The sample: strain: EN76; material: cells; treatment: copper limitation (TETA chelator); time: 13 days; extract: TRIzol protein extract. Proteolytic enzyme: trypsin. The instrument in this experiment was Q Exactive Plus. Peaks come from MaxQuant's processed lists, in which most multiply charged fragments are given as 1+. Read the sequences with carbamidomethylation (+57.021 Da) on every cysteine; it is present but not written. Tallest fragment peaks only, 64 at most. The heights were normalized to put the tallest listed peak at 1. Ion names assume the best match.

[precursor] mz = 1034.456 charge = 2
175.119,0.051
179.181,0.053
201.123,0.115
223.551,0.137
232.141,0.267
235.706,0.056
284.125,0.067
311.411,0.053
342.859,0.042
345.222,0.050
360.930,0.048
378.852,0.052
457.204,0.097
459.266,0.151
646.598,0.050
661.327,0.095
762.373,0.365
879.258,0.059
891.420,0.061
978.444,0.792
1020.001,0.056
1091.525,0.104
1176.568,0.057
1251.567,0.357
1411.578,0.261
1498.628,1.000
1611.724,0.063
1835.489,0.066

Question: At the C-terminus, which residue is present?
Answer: R (arginine).

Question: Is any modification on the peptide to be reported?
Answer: Negative.

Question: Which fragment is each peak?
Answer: 175.119: y1 +R, 232.141: y2 +G, 345.222: y3 +L, 459.266: y4 +N, 661.327: y6 +SD, 762.373: y7 +T, 891.420: y8 +E, 978.444: y9 +S, 1091.525: y10 +L, 1251.567: y11 +C, 1411.578: y12 +C, 1498.628: y13 +S, 1611.724: y14 +L, 457.204: b6, 201.123: a2

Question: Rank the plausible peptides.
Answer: DLGGGGLSCCLSETSDNLGR
Certainty: 0.99

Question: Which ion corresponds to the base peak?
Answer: The annotation at m/z 1498.628 is y13, which stands for the last 13 residues (SCCLSETSDNLGR), charge 1+.

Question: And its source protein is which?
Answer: Phosphoribosylformylglycinamidine synthase subunit PurL (purL, A0A060HNR8), residues 266 to 285.

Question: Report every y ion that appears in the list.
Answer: y1, y2, y3, y4, y6, y7, y8, y9, y10, y11, y12, y13 and y14.

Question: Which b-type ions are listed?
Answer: b6.